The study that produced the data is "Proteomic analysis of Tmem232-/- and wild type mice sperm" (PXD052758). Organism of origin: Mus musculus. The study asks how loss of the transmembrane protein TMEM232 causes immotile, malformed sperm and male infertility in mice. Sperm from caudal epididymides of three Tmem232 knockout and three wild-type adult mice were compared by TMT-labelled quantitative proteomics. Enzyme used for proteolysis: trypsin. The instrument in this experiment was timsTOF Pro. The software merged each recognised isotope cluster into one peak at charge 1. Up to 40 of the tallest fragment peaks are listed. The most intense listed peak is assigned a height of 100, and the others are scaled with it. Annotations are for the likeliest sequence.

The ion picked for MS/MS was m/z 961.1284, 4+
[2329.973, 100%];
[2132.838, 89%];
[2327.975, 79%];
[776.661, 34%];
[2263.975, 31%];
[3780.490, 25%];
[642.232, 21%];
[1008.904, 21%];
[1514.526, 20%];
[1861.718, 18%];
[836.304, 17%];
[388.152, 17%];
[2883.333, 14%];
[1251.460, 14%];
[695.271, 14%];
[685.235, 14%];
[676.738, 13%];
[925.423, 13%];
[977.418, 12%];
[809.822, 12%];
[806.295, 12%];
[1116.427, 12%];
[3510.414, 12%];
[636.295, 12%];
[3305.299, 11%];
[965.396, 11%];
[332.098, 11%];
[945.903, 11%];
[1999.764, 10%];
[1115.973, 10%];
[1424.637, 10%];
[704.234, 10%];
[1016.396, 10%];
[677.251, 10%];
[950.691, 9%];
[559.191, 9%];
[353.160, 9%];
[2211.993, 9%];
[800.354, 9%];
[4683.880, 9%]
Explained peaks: 836.304 y6 | 695.271 y11^2+ | 1008.904 y17^2+ | 1115.973 y19^2+ | 2327.975 y20 | 776.661 y20^3+ | 800.354 y21^3+ | 3510.414 y30 | 332.098 b3 | 642.232 b11^2+ | 1514.526 b13 | 806.295 b14^2+ | 1999.764 y17-NH3 | 2263.975 y20-CH4SO | 353.160 internal GHAS
Interpretation: GNC[Carbamidomethyl]FC[Carbamidomethyl]YGHASEC[Carbamidomethyl]APVDGVNEEVEGMVHGHC[Carbamidomethyl]M[Oxidation]C[Carbamidomethyl]R
Confidence in the match: 85%
Other contenders: -
Modifications: carbamidomethylation on C3, carbamidomethylation on C5, carbamidomethylation on C12, carbamidomethylation on C30, oxidation on M31 and carbamidomethylation on C32; Molecular formula: C153H229N49O54S7; Calculated monoisotopic mass: 3840.4724 Da; Precursor error: +3.1 ppm; Precursor neutral mass: 3840.484 Da